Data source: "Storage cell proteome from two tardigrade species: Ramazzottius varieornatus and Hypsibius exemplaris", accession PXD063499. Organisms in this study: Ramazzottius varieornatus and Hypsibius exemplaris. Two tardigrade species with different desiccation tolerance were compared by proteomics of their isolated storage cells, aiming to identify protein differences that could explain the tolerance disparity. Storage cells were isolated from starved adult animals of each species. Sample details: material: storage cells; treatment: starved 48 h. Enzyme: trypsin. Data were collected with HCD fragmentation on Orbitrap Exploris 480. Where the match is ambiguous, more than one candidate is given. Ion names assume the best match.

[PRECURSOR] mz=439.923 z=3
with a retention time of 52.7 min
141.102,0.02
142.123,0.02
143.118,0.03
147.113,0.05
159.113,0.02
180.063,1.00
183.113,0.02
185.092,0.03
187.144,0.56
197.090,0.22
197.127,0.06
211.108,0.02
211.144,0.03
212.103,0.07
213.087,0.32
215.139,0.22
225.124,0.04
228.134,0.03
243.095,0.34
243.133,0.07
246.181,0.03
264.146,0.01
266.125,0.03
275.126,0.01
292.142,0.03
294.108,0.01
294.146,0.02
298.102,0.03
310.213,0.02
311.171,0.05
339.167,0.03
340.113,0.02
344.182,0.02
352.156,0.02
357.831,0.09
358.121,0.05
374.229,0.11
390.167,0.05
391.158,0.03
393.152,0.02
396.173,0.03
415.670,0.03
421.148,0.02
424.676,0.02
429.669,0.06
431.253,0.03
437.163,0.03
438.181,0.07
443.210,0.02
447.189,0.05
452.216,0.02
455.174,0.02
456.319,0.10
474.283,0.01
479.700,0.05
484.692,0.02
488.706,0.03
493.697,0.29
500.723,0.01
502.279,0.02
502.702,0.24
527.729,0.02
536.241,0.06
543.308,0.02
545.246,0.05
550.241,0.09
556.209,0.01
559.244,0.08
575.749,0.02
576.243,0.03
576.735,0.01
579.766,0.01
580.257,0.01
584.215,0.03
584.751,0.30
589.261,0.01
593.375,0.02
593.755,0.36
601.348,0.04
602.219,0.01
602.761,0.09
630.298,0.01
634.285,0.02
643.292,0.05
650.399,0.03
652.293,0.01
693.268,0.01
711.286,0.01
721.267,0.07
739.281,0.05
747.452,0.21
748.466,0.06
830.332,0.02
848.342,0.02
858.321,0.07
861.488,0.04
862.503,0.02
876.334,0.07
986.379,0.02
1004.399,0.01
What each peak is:
  147.113 y1+
  187.144 a2+
  197.127 b2-H2O+
  215.139 b2+
  246.181 y2+
  292.142 PGH internal
  310.213 PIV internal
  344.182 b3+
  374.229 y7++
  431.253 y8++
  456.319 y4+
  502.279 PGHPI internal
  543.308 y10-H2O++
  593.375 y5+
  601.348 PGHPIV internal
  650.399 y6+
  747.452 y7+
  861.488 y8+
Assignment: TLELNPGHPIVK
Match confidence: 99%
Mods: none | Formula: C60H100N16O17 | Monoisotopic mass: 1316.7452 Da | Bonds covered: 9 of 11 | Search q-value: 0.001